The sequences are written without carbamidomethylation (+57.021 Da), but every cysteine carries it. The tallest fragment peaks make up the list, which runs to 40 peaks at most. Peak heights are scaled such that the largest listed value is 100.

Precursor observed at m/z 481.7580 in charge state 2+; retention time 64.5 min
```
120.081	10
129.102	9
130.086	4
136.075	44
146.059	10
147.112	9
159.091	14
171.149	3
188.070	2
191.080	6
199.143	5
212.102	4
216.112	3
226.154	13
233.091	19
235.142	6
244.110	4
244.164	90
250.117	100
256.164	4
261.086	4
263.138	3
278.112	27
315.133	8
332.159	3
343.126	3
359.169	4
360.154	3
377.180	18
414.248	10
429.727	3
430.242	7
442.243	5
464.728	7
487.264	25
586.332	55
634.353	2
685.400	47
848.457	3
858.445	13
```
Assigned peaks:
147.112: y1 +K
244.164: y2 +P
430.242: y3 +W
487.264: y4 +G
586.332: y5 +V
685.400: y6 +V
848.457: y7 +Y
278.112: b2 +NY
377.180: b3 +V
129.102: y1-H2O
130.086: y1-NH3
226.154: y2-H2O
261.086: b2-NH3
359.169: b3-H2O
360.154: b3-NH3
250.117: a2
171.149: internal VV-CO
199.143: internal VV
235.142: internal YV-CO
256.164: internal VVG
263.138: internal YV
442.243: internal VVGW
136.075: Imm-Y
159.091: Imm-W
Proposed peptide: NYVVGWPK
Chance of being right: 0.99
Monoisotopic mass: 961.5022 Da
Mass error: -0.7 ppm
Cleavages seen: 7 of 7
Measured neutral mass: 961.501 Da
Order not shown by the fragments: none

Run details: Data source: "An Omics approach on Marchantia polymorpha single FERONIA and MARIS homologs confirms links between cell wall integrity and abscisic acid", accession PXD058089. The sample was sourced from Marchantia polymorpha. Recorded for this sample: run type: fraction series; material: thallus with rhizoids; pooled conditions: Tak-1, Tak-2, Mpfer-1, Mpmri-1; extract: strong cation exchange fractionation; fraction: SCX fraction 8. The peptides result from digestion with trypsin. Fragmentation: HCD; instrument: Q Exactive Plus.